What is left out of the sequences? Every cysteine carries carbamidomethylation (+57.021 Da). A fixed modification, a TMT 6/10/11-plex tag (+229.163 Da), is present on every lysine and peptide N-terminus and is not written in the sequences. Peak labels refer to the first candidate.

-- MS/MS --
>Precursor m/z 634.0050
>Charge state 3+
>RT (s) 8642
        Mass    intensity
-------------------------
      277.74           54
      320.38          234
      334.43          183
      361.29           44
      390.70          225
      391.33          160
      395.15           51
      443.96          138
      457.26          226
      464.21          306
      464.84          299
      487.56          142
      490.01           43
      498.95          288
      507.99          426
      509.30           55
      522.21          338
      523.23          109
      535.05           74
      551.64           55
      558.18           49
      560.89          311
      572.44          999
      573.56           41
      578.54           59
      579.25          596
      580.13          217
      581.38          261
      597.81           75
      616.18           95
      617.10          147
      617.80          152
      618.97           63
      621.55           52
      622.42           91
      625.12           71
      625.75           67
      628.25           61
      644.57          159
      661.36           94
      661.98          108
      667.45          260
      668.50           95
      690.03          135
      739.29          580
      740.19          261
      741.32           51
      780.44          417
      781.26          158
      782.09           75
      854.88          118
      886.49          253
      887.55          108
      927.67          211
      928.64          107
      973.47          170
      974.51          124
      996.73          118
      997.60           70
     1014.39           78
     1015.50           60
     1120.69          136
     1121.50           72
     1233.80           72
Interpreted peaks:
* 522.21 = y4
* 579.25 = y5 +G
* 739.29 = y6 +C
* 886.49 = y7 +F
* 443.96 = y7++
* 973.47 = y8 +S
* 487.56 = y8++
* 560.89 = y9++ +F
* 617.10 = y10++ +L
* 457.26 = b2 +LN
* 667.45 = b4 +PI
* 780.44 = b5 +L
* 390.70 = b5++
* 927.67 = b6 +F
* 464.21 = b6++
* 507.99 = b7++ +S
* 581.38 = b8++ +F
* 661.36 = b9++ +C
* 690.03 = b10++ +G
* 498.95 = b7-H2O++
* 572.44 = b8-H2O++
* 523.23 = y4 iso1
* 580.13 = y5 iso1
* 668.50 = b4 iso1
* 740.19 = y6 iso1
* 781.26 = b5 iso1
* 887.55 = y7 iso1
* 928.64 = b6 iso1
* 974.51 = y8 iso1
Sequences that fit: {"LNPILFSFCGPSYR": 0.99}
Mods: only the fixed ones
Elemental formula: C86[13C]4H135N20[15N]O22S
Mass error: +0.8 ppm
Cleavages seen: 8 of 13
Source protein: Flavin reductase (PAPYR_4552, A0ABQ8UP58)
Taxon: Paratrimastix pyriformis
Neutral mass: 1898.993 Da
Residues the ladder does not order: L1-N2, P3-I4, P11-R14

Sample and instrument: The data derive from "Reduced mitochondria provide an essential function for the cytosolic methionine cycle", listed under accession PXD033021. Species: Paratrimastix pyriformis. Recorded for this sample: material: cells; tmt channels: differential centrifugation subcellular fractions (LOPIT). Digested with trypsin. Mass spectrometer Orbitrap Fusion, fragmentation CID. Fragment m/z values are accurate only to about 0.5.